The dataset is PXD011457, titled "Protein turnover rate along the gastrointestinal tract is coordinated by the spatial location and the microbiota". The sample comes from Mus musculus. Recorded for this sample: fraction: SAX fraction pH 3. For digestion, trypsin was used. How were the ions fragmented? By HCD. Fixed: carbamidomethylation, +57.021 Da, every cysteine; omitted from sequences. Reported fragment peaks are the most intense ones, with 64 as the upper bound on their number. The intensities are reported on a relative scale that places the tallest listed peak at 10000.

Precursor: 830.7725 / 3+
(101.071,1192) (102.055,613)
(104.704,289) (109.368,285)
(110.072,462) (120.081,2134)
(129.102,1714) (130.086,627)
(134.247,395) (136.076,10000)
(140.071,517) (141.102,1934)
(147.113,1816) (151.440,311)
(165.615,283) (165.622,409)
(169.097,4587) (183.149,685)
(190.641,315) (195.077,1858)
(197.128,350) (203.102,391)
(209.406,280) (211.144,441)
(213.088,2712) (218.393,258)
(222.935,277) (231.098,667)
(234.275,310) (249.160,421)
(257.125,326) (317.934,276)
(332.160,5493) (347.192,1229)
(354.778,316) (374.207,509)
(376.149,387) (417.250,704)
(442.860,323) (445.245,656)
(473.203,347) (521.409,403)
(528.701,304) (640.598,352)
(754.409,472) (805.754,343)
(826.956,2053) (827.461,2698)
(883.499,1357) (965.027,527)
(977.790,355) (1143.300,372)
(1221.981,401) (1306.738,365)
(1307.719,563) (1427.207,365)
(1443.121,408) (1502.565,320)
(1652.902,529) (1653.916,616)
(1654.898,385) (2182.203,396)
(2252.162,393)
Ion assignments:
  147.113 y1 +K
  347.192 y3 +AE
  1652.902 y14
  826.956 y14++
  883.499 y15++ +L
  965.027 y16++ +Y
  231.098 b2 +ET
  129.102 y1-H2O
  130.086 y1-NH3
  213.088 b2-H2O
  376.149 b3-H2O
  473.203 b4-H2O
  102.055 a1
  203.102 a2
  332.160 internal-YPA
  374.207 internal-YLP
  445.245 internal-PAYL
  101.071 imm(Q)
  110.072 imm(H)
  136.076 imm(Y)
  827.461 y14++ isotope
  1653.916 y14 isotope
Ranked matches:
1. ETYPAYLPLYVARLHQLDAEK - 90%
Elemental formula: C116H176N28O33 | Explained intensity: 60% | Cleavages seen: 6 of 20 | Protein: Tripeptidyl-peptidase 2 (Tpp2, Q64514) | Location: 1060-1080